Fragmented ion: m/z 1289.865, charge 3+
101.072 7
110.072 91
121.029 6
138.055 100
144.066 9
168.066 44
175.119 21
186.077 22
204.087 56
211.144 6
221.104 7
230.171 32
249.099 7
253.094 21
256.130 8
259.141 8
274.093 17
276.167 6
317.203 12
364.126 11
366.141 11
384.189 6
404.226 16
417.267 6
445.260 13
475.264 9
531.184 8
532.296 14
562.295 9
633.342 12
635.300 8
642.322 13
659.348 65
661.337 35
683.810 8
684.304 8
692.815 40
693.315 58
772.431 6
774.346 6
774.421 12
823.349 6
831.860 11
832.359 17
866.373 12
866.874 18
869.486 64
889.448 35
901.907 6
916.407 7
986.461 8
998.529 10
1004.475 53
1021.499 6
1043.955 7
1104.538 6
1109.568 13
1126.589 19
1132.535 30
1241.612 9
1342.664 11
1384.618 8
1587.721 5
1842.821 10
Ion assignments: Imm-Q = 101.072 | Imm-H = 110.072 | y(1)+ = 175.119 | internal-PL = 211.144 | intact tag = 230.171 | internal-HD = 253.094 | internal-PSA = 256.130 | y(2)-NH3+ = 259.141 | y(2)+ = 276.167 | b(1)+ = 317.203 | internal-PSAGA = 384.189 | y(4)+ = 404.226 | a(2)+ = 417.267 | b(2)+ = 445.260 | y(5)+ = 475.264 | internal-HDYD = 531.184 | b(3)+ = 532.296 | y(6)+ = 562.295 | a(4)+ = 633.342 | b(9)++ = 635.300 | y(7)-NH3+ = 642.322 | y(7)+ = 659.348 | b(4)+ = 661.337 | b(10)-H2O++ = 683.810 | b(10)-NH3++ = 684.304 | b(10)++ = 692.815 | b(10)++ isotope = 693.315 | y(8)+ = 772.431 | b(11)++ = 774.346 | b(5)+ = 774.421 | b(12)-NH3++ = 823.349 | b(12)++ = 831.860 | b(12)++ isotope = 832.359 | b(13)-H3PO4++ = 866.373 | b(13)-H3PO4++ isotope = 866.874 | y(9)+ = 869.486 | b(6)+ = 889.448 | b(7)-H2O+ = 986.461 | y(10)+ = 998.529 | b(7)+ = 1004.475 | a(8)+ = 1104.538 | y(11)-NH3+ = 1109.568 | y(11)+ = 1126.589 | b(8)+ = 1132.535 | y(12)+ = 1241.612 | y(13)+ = 1342.664 | b(10)+ = 1384.618
Top hit: (+229.16)-SQSELDDQHDYDS(+79.97)VAS(+79.97)DEDTDQEPLPSAGATR
Match confidence: 90%
Runners-up: none close
Modified residues: a TMT 6/10/11-plex tag on the N-terminus, phosphorylation on S13 and phosphorylation on S16
Elemental formula: C148[13C]4H234N41[15N]O72P2
Matched intensity: 73%
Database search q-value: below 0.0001
Taxon: Mus musculus
Precursor neutral mass: 3866.573 Da

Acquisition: The biological source of the sample is Mus musculus. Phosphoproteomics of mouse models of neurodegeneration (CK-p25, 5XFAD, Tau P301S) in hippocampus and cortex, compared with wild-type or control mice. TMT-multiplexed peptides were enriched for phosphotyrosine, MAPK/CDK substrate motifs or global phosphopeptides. Sample details: method: TMT labelled, phosphopeptide enrichment, LC-MS/MS. Cleaved with trypsin. MS/MS fragmentation: HCD.